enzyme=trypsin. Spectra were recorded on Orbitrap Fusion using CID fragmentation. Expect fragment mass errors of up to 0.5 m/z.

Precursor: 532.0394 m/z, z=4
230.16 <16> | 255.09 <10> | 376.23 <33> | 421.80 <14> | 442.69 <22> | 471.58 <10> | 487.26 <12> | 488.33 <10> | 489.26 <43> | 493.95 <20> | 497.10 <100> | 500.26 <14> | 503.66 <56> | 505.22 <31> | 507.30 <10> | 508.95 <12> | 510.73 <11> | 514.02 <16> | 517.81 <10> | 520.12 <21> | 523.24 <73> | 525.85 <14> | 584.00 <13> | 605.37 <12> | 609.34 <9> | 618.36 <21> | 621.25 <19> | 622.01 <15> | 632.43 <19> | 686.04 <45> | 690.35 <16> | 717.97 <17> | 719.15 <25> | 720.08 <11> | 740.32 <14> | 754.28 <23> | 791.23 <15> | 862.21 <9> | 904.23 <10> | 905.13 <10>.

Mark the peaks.
376.23: y1 | 505.22: y2 | 618.36: y3 | 442.69: y5²⁺ | 507.30: y6²⁺ | 632.43: y8²⁺ | 690.35: y9²⁺ | 500.26: b6²⁺ | 621.25: b8²⁺ | 686.04: b9²⁺ | 487.26: y2-H2O | 754.28: b10²⁺ or y10-H2O²⁺

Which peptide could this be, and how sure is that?
(ac)-AEK(tmt)FDHLEEHLEK(tmt)
Assignment confidence: high

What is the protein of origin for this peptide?
Mediator of RNA polymerase II transcription subunit 10 (MED10, Q9BTT4), residues 2 to 14.

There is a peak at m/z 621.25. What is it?
The identity of the m/z 621.25 peak is b8²⁺: the first 8 residues (AEKFDHLE), charge 2+.

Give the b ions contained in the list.
b6, b8 and b9.

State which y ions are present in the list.
y1, y2, y3, y5, y6, y8 and y9.